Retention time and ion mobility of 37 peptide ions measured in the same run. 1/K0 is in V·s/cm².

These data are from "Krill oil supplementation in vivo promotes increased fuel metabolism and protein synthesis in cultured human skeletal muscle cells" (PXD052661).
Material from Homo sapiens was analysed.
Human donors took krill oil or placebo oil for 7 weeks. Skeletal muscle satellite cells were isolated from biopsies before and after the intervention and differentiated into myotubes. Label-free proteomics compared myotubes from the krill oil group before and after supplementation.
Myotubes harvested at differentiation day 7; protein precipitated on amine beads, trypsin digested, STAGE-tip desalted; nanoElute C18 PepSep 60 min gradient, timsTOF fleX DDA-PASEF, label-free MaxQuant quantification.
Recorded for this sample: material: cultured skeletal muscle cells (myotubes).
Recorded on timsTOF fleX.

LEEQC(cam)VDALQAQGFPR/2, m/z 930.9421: 29.2 min, 1/K0 1.013
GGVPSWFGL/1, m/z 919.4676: 53.5 min, 1/K0 1.240
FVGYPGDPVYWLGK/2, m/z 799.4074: 44.7 min, 1/K0 0.941
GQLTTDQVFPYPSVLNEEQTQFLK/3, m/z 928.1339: 50.0 min, 1/K0 0.910
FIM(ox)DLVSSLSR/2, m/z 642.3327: 37.0 min, 1/K0 0.859
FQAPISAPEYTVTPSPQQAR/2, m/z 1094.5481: 31.2 min, 1/K0 1.107
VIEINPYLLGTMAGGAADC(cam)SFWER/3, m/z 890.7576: 56.6 min, 1/K0 1.046
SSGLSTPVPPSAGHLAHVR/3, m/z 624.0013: 19.5 min, 1/K0 0.864
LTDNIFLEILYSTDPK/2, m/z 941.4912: 59.5 min, 1/K0 1.054
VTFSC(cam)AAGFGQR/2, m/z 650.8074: 22.6 min, 1/K0 0.870
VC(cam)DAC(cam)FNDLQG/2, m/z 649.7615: 24.7 min, 1/K0 0.865
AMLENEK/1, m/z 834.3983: 8.2 min, 1/K0 1.211
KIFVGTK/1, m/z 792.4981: 8.6 min, 1/K0 1.183
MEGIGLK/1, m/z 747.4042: 16.5 min, 1/K0 1.133
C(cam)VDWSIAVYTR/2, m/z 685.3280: 33.5 min, 1/K0 0.878
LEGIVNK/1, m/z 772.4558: 11.6 min, 1/K0 1.145
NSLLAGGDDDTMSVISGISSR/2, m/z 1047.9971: 40.6 min, 1/K0 1.079
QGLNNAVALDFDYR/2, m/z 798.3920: 34.6 min, 1/K0 0.960
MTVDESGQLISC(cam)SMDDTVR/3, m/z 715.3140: 32.3 min, 1/K0 0.872
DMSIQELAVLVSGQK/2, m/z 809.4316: 53.6 min, 1/K0 1.009
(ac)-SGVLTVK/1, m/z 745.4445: 13.4 min, 1/K0 1.134
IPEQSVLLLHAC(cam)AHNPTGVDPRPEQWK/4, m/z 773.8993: 29.4 min, 1/K0 0.929
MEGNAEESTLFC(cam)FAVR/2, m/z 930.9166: 40.2 min, 1/K0 1.008
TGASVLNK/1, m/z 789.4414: 8.6 min, 1/K0 1.175
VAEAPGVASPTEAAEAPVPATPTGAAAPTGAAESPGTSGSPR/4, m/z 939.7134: 29.6 min, 1/K0 1.058
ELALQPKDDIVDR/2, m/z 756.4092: 22.5 min, 1/K0 0.935
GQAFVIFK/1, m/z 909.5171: 29.3 min, 1/K0 1.263
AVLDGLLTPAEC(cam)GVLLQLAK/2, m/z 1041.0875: 57.6 min, 1/K0 1.110
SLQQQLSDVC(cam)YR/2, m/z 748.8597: 24.2 min, 1/K0 0.923
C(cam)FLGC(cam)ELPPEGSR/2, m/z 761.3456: 27.5 min, 1/K0 0.904
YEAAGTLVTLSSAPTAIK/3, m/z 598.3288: 34.5 min, 1/K0 0.866
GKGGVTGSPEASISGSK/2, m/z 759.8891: 9.3 min, 1/K0 0.909
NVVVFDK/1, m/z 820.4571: 17.1 min, 1/K0 1.203
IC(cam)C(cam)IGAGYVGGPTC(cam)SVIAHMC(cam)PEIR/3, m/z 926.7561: 37.8 min, 1/K0 0.942
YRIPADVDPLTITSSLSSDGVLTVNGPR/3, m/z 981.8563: 50.6 min, 1/K0 0.959
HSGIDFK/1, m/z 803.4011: 9.2 min, 1/K0 1.176
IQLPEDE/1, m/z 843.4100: 22.3 min, 1/K0 1.186